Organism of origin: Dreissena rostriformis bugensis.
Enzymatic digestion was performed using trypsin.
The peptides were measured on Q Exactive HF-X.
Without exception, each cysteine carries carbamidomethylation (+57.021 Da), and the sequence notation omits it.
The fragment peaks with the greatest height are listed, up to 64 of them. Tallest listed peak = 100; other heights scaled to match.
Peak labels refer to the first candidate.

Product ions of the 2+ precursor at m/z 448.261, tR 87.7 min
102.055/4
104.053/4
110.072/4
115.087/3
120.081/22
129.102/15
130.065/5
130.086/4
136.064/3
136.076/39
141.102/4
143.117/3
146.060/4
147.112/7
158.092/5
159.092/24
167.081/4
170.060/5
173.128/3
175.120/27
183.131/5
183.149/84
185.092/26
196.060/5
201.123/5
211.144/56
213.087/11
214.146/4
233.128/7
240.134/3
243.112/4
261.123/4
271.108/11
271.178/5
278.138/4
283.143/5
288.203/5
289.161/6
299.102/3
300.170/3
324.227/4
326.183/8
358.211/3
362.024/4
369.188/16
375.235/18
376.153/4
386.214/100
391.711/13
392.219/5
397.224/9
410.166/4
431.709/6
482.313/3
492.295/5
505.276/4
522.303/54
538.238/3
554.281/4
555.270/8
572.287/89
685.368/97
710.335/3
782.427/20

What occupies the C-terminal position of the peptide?
Arginine, written R.

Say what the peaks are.
ion	m/z
y1 +R	175.120
y3 +GG	289.161
y4 +P	386.214
y5 +W	572.287
y6 +I	685.368
y7 +P	782.427
b2 +LP	211.144
b3 +I	324.227
y1-NH3	158.092
y4-NH3	369.188
y5-NH3	555.270
y5-NH3^2+	278.138
b4-H2O	492.295
a2	183.149
int IW	300.170
int PIW	397.224
Imm-W	159.092

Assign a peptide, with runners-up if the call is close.
LPIWPGGR
Posterior probability: 0.99

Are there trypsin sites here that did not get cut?
The peptide contains none.

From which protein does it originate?
Alpha-methylacyl-CoA racemase (DPMN_111575, A0A9D4QP61, Dreissena polymorpha), residues 206 to 213.

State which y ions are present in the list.
y1, y3, y4, y5, y6 and y7.

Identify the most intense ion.
Identity of m/z 386.214: y4 - the last 4 residues (PGGR), charge 1+.